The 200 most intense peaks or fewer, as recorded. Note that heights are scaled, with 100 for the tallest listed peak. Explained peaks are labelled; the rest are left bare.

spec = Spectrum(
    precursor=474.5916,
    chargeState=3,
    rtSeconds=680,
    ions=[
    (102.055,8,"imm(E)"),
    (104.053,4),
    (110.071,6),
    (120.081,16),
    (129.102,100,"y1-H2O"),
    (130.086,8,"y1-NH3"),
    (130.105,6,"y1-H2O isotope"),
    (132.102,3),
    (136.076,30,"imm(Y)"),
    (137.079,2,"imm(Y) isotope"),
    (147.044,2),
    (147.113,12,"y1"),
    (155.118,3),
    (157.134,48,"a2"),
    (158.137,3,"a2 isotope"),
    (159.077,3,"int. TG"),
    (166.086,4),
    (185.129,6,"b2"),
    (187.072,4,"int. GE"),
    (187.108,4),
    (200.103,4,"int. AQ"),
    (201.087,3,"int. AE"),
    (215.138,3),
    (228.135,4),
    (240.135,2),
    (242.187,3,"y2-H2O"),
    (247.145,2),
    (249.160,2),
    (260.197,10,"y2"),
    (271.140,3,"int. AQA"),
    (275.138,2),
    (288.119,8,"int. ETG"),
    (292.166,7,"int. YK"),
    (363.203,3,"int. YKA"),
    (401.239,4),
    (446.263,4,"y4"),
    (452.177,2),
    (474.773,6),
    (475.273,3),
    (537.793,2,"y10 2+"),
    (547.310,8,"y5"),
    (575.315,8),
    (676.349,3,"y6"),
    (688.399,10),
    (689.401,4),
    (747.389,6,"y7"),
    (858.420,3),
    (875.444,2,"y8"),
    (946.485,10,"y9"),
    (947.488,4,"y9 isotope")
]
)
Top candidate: AIYKAQAETGEIK
P(correct): 0.99
Other candidates: none in contention
Modifications: none
Precursor error: -2.3 ppm
Share of listed intensity explained: 76%
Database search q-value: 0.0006
Observed mass: 1420.753 Da
Residues the ladder does not order: A1-I2, G10-E11

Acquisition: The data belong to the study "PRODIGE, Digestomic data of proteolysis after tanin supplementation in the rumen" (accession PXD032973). In terms of species, the sample is from Medicago x varia. The peptides were measured without protease digestion.